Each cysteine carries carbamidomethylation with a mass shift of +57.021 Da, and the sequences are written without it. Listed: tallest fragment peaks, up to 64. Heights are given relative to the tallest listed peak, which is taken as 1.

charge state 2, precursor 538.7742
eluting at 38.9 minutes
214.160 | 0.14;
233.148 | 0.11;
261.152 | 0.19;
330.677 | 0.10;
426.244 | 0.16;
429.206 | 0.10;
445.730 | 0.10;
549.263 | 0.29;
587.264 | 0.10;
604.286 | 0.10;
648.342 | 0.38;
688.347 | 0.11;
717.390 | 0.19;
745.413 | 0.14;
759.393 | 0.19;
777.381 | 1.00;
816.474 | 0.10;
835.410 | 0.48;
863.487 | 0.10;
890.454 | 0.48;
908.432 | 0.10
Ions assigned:
- 549.263: y(4)
- 648.342: y(5) +V
- 777.381: y(6) +E
- 890.454: y(7) +I
- 445.730: y(7)++
- 429.206: b(4)
Top hit: DAIEVCLEK (probable, 90%)
Modifications: only the fixed ones; Formula: C45H77N11O17S; Theoretical neutral mass: 1075.5220 Da; Precursor mass error: +11.0 ppm; Matched intensity: 50%; Bond coverage: 4 of 8; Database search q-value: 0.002; Residues the ladder does not order: D1-A2, C6-K9

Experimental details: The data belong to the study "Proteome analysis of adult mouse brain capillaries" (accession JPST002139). The sample was obtained from Mus musculus. Protein digestion was performed with trypsin. The spectra were recorded on TripleTOF 5600.